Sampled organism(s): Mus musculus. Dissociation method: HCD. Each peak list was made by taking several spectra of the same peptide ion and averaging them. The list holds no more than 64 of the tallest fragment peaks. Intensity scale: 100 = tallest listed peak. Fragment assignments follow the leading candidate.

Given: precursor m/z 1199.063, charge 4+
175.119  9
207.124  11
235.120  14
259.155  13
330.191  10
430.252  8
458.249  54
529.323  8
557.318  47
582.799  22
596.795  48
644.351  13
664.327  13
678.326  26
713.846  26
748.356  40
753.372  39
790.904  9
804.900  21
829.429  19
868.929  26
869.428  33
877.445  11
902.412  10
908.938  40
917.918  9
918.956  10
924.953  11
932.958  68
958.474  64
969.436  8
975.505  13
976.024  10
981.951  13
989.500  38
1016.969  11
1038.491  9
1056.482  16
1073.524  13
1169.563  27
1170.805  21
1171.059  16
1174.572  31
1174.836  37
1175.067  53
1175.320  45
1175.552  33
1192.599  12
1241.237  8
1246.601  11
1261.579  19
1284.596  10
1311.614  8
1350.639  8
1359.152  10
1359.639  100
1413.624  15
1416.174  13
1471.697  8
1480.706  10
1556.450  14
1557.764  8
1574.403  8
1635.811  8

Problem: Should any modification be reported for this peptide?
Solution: Yes, the following: an iTRAQ 4-plex tag on the N-terminus, phosphorylation on S13, an iTRAQ 4-plex tag on K28 and carbamidomethylation on C37.

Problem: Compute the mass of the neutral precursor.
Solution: 4792.223 Da, where the mass equals 4 times (m/z − 1.00728).

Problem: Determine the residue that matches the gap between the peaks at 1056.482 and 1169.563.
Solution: For a gap of 113.081, the match is leucine or isoleucine (L/I), with residue mass 113.084.

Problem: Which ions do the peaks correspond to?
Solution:
m/z 175.12: y1+ +R
m/z 753.37: y6+
m/z 969.44: y8+ +TD
m/z 1056.48: y9+ +S
m/z 1169.56: y10+ +L
m/z 1284.60: y11+ +D
m/z 1413.62: y12+ +E
m/z 908.94: y14++ +MK(+144.10)
m/z 1016.97: y16++ +TD
m/z 1073.52: y17++ +I
m/z 1261.58: y21++
m/z 1359.64: y23++ +PV
m/z 1416.17: y24++ +L
m/z 259.16: b1+ +(+144.10)-N
m/z 330.19: b2+ +A
m/z 458.25: b3+ +Q
m/z 557.32: b4+ +V
m/z 644.35: b5+ +S
m/z 829.43: b7+ +GQ
m/z 958.47: b8+ +E
m/z 1192.60: b10+ +PH
m/z 596.80: b10++
m/z 678.33: b11++ +Y
m/z 713.85: b12++ +A
m/z 917.92: b15++ +S(+79.97)LQ
m/z 981.95: b16++ +Q
m/z 1038.49: b17++ +L
m/z 1246.60: b31+++
m/z 1350.64: y23-H2O++
m/z 1471.70: y25-NH3++
m/z 1175.55: b10-NH3+
m/z 748.36: b13-H3PO4++
m/z 804.90: b14-H3PO4++
m/z 868.93: b15-H3PO4++
m/z 932.96: b16-H3PO4++
m/z 989.50: b17-H3PO4++
m/z 1171.06: b20-H2O++
m/z 430.25: a3+
m/z 529.32: a4+
m/z 207.12: int PH-CO
m/z 235.12: int PH
m/z 869.43: b15-H3PO4++ isotope

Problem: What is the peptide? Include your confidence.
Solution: (+144.10)-NAQVSGQEPHYAS(+79.97)LQQLPVSSSDITDMK(+144.10)EDLSTDYAC(+57.02)IAR [99%]

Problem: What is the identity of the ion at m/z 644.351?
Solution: The peak at m/z 644.351 belongs to b5+, i.e. the first 5 residues (NAQVS), charge 1+.

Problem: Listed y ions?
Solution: y1, y6, y8, y9, y10, y11, y12, y14, y16, y17, y21, y23 and y24.

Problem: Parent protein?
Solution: Leukocyte-specific transcript 1 protein (Lst1, O08843), residues 52 to 91.

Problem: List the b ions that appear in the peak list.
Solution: b1, b2, b3, b4, b5, b7, b8, b10, b11, b12, b15, b16, b17 and b31.